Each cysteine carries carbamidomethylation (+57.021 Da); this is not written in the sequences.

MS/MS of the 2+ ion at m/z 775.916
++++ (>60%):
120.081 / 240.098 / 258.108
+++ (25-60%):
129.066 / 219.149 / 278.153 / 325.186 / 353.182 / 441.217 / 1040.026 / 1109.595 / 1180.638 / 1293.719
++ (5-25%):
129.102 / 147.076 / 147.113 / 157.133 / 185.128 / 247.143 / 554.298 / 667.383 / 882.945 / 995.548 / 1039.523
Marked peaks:
y1-H2O: 129.10
y1: 147.11
internal IA-CO: 157.13
internal IA: 185.13
b2-H2O: 240.10
b2: 258.11
y2: 278.15
b3-H2O: 353.18
y3: 441.22
y4: 554.30
y5: 667.38
y8: 995.55
y9: 1109.60
y10: 1180.64
y11: 1293.72
Possible sequences:
- EQIANNTILLYMK 99%
Modifications: none; Explained intensity: 66%; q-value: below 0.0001; Protein's organism: Pseudomonas putida

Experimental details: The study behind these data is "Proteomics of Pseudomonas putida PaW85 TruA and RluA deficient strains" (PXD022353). The sample is from Pseudomonas putida KT2440. Sample details: strain: PaW85 (KT2440 isogenic); material: whole cells; genotype: rluA deletion; medium: M9 glucose + casamino acids; time: mid-log phase. The protease used was trypsin. These spectra were measured on LTQ Orbitrap XL.